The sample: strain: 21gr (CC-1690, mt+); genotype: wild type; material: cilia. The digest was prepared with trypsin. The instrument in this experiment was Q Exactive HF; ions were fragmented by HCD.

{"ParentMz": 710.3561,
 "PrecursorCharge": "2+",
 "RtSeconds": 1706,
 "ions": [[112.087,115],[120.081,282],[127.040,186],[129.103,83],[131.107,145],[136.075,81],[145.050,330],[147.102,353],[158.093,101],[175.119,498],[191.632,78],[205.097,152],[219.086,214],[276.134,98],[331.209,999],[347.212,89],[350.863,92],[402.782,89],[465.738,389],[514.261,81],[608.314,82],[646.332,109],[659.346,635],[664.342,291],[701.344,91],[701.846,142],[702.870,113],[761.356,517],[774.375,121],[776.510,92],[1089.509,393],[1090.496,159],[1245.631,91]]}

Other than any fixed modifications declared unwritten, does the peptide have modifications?
Affirmative: deamidation on N7.

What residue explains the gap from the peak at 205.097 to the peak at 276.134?
gap=71.037; residue=alanine (A); residue mass=71.037

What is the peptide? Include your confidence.
FGAVDRN[+0.9840]GVGDGVR
Probability: 0.99

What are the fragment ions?
imm R-NH3: 112.087
imm F: 120.081
y1-NH3: 158.093
y1: 175.119
b2: 205.097
b3: 276.134
y3: 331.209
y9 2+: 465.738
y12 2+: 608.314
b6: 646.332
y7: 659.346
prec-H2O 2+: 701.344
prec-NH3 2+: 701.846
b7: 761.356
y8: 774.375
b11: 1089.509

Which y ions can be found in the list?
y1, y3, y7, y8, y9 and y12.